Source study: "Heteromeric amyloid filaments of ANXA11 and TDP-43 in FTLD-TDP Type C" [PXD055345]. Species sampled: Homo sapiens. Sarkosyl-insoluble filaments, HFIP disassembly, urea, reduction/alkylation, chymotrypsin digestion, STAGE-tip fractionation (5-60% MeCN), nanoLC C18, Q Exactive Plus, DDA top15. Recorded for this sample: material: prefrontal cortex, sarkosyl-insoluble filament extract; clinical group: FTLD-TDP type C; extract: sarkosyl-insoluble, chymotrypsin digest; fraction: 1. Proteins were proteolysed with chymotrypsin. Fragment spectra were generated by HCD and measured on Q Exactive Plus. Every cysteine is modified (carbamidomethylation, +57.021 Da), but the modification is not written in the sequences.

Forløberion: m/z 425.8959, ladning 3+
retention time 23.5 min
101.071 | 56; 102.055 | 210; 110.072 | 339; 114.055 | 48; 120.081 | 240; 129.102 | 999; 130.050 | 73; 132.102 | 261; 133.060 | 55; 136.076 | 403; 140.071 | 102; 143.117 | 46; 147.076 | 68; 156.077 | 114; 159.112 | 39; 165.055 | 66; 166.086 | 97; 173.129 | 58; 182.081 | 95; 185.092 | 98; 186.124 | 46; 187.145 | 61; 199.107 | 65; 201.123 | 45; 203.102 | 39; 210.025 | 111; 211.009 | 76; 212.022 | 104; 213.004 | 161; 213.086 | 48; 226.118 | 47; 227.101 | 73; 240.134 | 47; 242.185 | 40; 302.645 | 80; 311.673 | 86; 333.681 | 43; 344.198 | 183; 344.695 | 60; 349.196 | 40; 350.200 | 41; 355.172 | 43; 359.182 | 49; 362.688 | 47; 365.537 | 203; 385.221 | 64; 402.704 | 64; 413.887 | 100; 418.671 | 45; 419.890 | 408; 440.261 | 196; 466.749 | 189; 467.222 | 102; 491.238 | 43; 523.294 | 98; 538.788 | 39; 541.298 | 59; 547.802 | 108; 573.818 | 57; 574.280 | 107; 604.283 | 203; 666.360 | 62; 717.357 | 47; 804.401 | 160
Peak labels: y1+ at 182.08, y3+ at 467.22, y4+ at 604.28, y4++ at 302.65, y5+ at 717.36, y5++ at 359.18, y6+ at 804.40, y6++ at 402.70, y7++ at 466.75, y8++ at 523.29, y8+++ at 349.20, y9++ at 573.82, b9++ at 547.80, b2-H2O+ at 213.09, b5-H2O+ at 541.30, b9-H2O++ at 538.79, a1+ at 102.06, a2+ at 203.10, parent-H2O+++ at 419.89, imm. H at 110.07, imm. Y at 136.08
Hits:
1. ETLKSLHREY | 99%
Chemical formula: C56H90N16O18 | Calculated mass: 1274.6619 Da | Matched intensity: 38% | From protein: Mitochondrial coenzyme A transporter SLC25A42 (SLC25A42, Q86VD7) | Location: 209-218 | Species: Homo sapiens | Stretches of unproven order: R8-E9